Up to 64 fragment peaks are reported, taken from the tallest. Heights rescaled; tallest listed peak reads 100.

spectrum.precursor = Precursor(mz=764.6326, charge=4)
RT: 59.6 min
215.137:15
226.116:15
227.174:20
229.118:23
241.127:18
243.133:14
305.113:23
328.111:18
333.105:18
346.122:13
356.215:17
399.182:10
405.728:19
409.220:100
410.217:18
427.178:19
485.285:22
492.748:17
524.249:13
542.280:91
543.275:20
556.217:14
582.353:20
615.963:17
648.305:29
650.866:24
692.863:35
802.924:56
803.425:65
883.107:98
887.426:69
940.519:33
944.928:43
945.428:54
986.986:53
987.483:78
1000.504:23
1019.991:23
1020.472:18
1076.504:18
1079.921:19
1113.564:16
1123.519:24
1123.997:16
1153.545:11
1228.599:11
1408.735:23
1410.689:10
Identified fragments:
y3: 409.220
y4: 524.249
y7: 887.426
y8: 1000.504
y10: 1228.599
y11++: 692.863
y17++: 986.986
y20++: 1123.519
b7++: 405.728
b10++: 542.280
b18+++: 648.305
b24+++: 883.107
b2-NH3: 241.127
b11-NH3: 1153.545
b14-NH3: 1410.689
b19-NH3++: 1019.991
LL internal: 227.174
DL internal: 229.118
y17++ M+1: 987.483
Peptide: TRVPRAESADSLGSEDRDLLYSIDAYR (0.90)
Mods: none
Precursor mass error: +0.2 ppm
Share of listed intensity explained: 53%
Backbone bonds with an ion: 9 of 26
Protein match: Anillin (Anln, Q8K298)
Species: Mus musculus
Order not shown by the fragments: T1-E7, S8-D10, S11-D16, Y21-I23, A25-R27

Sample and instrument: Organism(s): Mus musculus. Sample conditions: material: nuclear extract; extract: GFP-trap immunoprecipitate. The proteins underwent trypsin digestion. Fragment spectra were generated by HCD and measured on Q Exactive HF-X.